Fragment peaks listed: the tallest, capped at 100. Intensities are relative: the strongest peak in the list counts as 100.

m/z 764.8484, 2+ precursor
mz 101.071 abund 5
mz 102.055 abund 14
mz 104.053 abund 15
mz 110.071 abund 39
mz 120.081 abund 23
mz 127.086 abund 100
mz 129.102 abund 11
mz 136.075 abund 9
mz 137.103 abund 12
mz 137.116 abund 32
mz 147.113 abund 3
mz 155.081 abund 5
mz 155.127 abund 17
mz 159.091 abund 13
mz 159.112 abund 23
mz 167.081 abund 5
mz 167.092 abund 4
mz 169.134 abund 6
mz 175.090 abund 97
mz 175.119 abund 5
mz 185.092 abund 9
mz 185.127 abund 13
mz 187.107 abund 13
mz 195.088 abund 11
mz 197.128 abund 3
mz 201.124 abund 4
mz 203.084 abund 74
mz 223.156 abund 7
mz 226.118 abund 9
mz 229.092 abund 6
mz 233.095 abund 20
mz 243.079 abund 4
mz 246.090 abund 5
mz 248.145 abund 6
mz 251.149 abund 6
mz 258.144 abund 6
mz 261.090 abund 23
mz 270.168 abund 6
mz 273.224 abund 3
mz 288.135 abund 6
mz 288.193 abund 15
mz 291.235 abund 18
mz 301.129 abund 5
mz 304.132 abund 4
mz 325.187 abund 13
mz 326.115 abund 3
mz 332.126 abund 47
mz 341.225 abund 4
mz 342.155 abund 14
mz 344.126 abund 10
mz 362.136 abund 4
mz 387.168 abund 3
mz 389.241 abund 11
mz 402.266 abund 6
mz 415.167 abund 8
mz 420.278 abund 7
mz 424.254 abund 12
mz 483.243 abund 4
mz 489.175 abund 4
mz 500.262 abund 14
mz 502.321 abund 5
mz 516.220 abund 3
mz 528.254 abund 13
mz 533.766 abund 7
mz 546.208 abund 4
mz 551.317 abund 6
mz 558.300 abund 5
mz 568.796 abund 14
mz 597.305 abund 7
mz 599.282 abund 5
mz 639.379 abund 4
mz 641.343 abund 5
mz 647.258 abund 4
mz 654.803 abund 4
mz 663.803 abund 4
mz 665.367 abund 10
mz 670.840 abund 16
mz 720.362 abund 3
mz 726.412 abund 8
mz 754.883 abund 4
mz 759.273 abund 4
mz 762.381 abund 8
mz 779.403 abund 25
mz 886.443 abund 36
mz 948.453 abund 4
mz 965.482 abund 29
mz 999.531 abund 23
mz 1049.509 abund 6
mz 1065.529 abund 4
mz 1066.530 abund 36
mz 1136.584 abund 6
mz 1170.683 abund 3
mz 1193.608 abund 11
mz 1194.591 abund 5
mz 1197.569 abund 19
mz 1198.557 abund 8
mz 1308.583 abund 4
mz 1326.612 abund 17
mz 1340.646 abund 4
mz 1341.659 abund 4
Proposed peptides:
#1 AMEMTWNNMEK[Label:13C(6)15N(2)]K[Label:13C(6)15N(2)] (prob. 0.99)
Calculated monoisotopic mass: 1527.6855 Da; Explained intensity: 43%; Bond coverage: 9 of 11; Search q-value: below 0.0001; Source protein: Nucleolar transcription factor 1 (UBTF, P17480); Position in protein: 514-525; Organism: Homo sapiens; Neutral mass: 1527.682 Da
Annotation: {"175.090": "a2", "203.084": "b2", "332.126": "b3", "1066.530": "y8", "137.116": "y1-H2O", "965.482": "y7", "779.403": "y6", "1197.569": "y9", "291.235": "y2", "155.127": "y1", "1326.612": "y10", "104.053": "Imm-M", "102.055": "Imm-E", "159.091": "Imm-W", "344.126": "int. EMT-H2O", "762.381": "y6-NH3", "420.278": "y3", "533.766": "y8²⁺", "551.317": "y4", "402.266": "y3-H2O", "1049.509": "y8-NH3", "948.453": "y7-NH3", "663.803": "y10²⁺", "362.136": "int. EMT", "483.243": "y7²⁺", "489.175": "int. NNME", "654.803": "y10-H2O²⁺", "304.132": "a3", "546.208": "b5-H2O", "273.224": "y2-H2O", "516.220": "int. TWNN"}

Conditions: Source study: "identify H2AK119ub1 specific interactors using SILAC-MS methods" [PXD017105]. Organism of origin: Homo sapiens. Experimental condition: strain: HEK293T; material: nuclear extract pull-down; extract: mononucleosome pull-down, in-gel digest; bait: H2AK119ub1 mononucleosome and unmodified H2A mononucleosome mixed. The peptides come from proteins digested with trypsin. Fragmentation by HCD; spectra measured on Q Exactive.